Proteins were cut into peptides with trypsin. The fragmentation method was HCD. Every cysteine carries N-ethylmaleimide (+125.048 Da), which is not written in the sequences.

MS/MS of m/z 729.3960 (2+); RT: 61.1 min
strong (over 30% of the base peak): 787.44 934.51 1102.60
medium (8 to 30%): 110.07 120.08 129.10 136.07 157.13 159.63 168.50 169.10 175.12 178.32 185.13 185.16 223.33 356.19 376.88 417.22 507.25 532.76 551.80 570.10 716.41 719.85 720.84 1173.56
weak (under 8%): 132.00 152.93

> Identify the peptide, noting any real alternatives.
LAGNPAFASLVQNR
Estimated probability: 0.99

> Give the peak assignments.
120.08 → F immonium
157.13 → a2
169.10 → PA internal
175.12 → y1
185.13 → b2
356.19 → b4
417.22 → y3
507.25 → b6-NH3
551.80 → y10++
716.41 → y6
787.44 → y7
934.51 → y8
1102.60 → y10

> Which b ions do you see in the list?
b2 and b4.

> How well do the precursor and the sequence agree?
Against the calculated m/z of 729.3966, the error is -0.8 ppm.

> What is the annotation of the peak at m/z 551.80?
The peak at m/z 551.80 comes from y10++, that is, the last 10 residues (PAFASLVQNR), charge 2+.